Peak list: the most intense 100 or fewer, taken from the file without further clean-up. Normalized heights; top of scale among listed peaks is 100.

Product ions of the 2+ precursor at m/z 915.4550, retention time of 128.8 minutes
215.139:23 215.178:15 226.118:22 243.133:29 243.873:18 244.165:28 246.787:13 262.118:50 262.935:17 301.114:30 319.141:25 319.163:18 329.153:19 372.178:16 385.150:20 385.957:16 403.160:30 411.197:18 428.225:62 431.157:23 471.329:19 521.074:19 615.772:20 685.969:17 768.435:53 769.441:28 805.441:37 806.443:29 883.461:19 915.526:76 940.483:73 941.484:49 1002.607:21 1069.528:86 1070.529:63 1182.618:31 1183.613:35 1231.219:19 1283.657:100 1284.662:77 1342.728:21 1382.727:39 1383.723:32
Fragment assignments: 1283.657 y(12), 1069.528 y(10), 1284.662 y(12) M+1, 940.483 y(9), 1070.529 y(10) M+1, 428.225 y(4), 768.435 y(7), 262.118 b(2), 941.484 y(9) M+1, 1382.727 y(13), 1183.613 y(11) M+1, 1383.723 y(13) M+1, 1182.618 y(11), 301.114 internal NGE, 243.133 internal IE, 769.441 y(7) M+1, 319.141 b(3), 431.157 b(4)-NH3, 215.139 internal TI, 883.461 y(8), 329.153 y(3), 411.197 y(4)-NH3
Best hit: FNGEVTIEGDNLIVN(-nh3)GR
Estimated confidence: 70%
Neutral mass: 1828.895 Da

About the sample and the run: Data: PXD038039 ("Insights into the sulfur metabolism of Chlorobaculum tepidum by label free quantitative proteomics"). The sample was prepared from Chlorobaculum tepidum TLS. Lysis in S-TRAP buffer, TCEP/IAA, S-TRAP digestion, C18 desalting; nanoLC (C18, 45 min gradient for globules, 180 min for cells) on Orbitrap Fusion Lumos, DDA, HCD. Experimental condition: material: whole cell lysate; time: 20 hours post incubation. Protein digestion was performed with trypsin. The fragments were produced by HCD.